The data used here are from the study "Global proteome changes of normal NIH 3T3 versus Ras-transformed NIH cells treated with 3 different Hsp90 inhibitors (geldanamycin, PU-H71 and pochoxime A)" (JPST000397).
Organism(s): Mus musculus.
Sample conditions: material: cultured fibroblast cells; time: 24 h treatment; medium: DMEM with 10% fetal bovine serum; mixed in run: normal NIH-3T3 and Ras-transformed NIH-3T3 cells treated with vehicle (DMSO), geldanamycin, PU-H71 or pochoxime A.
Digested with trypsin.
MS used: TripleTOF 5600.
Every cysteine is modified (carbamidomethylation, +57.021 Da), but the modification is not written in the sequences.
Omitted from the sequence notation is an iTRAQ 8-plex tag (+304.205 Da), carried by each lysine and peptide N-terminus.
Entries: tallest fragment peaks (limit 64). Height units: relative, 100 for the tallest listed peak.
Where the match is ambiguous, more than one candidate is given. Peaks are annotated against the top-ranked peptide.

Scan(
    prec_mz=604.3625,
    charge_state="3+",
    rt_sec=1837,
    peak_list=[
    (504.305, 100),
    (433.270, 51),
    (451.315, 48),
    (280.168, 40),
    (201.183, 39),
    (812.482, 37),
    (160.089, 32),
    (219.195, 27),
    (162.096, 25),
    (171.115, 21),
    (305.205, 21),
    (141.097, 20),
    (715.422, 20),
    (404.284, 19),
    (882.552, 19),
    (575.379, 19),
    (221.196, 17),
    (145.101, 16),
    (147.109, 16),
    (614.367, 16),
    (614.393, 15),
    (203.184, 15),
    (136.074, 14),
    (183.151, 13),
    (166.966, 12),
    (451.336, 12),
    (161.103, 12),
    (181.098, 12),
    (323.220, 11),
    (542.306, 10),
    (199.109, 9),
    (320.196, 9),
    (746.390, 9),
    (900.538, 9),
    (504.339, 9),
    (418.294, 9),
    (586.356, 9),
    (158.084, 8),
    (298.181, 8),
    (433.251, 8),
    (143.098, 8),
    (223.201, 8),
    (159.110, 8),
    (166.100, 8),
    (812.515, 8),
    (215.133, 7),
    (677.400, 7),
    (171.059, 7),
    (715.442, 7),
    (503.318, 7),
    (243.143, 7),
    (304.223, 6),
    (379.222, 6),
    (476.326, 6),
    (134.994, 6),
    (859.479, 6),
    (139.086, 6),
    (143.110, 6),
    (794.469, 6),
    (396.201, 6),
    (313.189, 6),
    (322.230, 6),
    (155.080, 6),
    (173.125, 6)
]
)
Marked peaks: immonium Y (136.074); b1 (433.270); y1 (451.315); b2 (504.305); a3 (575.379); b3-17 (586.356); y2 (614.367); y3 (715.422); y4-18 (794.469); y4 (812.482); b6 (900.538)
Assignment: QAVPISVPTYK
Posterior probability: 0.99
Other contenders: none in contention
PTMs: only the fixed ones
Calculated monoisotopic mass: 1810.0814 Da
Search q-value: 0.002
Organism: Mus musculus
Precursor neutral mass: 1810.066 Da
Stretches of unproven order: V3-S6